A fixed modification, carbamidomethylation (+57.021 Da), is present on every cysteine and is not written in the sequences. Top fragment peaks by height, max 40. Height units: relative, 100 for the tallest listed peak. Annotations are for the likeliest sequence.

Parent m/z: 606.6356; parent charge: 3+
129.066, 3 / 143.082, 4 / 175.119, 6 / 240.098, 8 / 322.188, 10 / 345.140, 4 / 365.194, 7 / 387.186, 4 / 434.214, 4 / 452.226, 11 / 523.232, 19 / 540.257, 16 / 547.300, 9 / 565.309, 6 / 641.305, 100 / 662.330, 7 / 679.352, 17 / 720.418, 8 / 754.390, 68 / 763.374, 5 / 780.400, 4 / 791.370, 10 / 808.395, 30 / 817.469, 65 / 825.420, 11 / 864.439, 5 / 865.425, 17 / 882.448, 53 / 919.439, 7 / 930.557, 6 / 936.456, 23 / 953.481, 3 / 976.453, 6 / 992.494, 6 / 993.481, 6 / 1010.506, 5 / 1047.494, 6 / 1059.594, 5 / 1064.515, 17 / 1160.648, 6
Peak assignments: y1 at 175.119, y2 at 322.188, y3 at 540.257, y4 at 641.305, y5 at 754.390, y6 at 882.448, y7 at 1010.506, b3 at 365.194, b4 at 452.226, b5 at 565.309, b6 at 679.352, b7 at 808.395, b8 at 936.456, b9 at 1064.515, y3-NH3 at 523.232, y6-H2O at 864.439, y6-NH3 at 865.425, y7-H2O at 992.494, y7-NH3 at 993.481, b4-H2O at 434.214, b5-H2O at 547.300, b6-NH3 at 662.330, b7-NH3 at 791.370, b9-NH3 at 1047.494, a7 at 780.400
ID: LNHSLNEQQITW[+31.9898]FR
Certainty: highly likely
Elemental formula: C80H120N24O25
Calculated mass: 1816.8856 Da
Precursor mass error: -0.4 ppm
Share of listed intensity explained: 76%
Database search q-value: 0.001
Protein: Aconitate hydratase, mitochondrial (LOC113494725, A0A7E5VL02)
Neutral mass: 1816.885 Da

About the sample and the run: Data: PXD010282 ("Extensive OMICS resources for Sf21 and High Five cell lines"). Species in the dataset: Spodoptera frugiperda and Trichoplusia ni. The sample: strain: High Five; material: cells; extract: tryptic peptides, high pH reversed-phase prefractionated; method: MaxQuant Andromeda peak list, HCD FTMS. Proteins were cut into peptides with trypsin. The software merged each recognised isotope cluster into one peak at charge 1.